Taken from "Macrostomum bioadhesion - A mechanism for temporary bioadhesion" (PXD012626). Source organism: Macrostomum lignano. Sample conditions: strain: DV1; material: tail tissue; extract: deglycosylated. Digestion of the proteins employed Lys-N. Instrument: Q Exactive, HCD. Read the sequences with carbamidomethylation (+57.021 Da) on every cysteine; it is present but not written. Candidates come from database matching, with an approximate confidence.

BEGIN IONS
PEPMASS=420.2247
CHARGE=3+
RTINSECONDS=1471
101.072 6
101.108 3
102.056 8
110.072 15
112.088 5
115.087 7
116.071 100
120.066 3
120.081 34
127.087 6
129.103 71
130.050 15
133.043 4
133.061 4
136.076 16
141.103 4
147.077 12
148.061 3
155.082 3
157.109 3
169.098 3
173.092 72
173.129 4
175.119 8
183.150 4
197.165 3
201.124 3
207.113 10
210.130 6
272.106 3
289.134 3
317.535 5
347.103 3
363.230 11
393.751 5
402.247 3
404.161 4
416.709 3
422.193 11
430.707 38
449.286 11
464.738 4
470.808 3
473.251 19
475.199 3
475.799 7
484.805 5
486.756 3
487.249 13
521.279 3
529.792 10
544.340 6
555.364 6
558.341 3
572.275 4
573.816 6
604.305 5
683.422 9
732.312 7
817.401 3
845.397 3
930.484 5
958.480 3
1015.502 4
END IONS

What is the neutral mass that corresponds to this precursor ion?
(m/z − 1.00728) × 3 = 1257.652 Da.

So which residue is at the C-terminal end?
P = proline.

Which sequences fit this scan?
KCDATQRIIGP
P(correct): 99%
Not ruled out: nothing close

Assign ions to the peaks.
* 101.07 = immonium Q
* 101.11 = a1
* 112.09 = immonium R-NH3
* 116.07 = y1
* 133.04 = immonium C(cam)
* 155.08 = y2-H2O
* 173.09 = y2
* 272.11 = b2-NH3
* 289.13 = b2
* 347.10 = internal CDA
* 404.16 = b3
* 422.19 = b7-NH3++
* 430.71 = b7++
* 475.20 = b4
* 487.25 = b8++
* 555.36 = y5
* 683.42 = y6

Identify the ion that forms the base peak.
The ion y1 accounts for m/z 116.071: the last residue (P), charge 1+.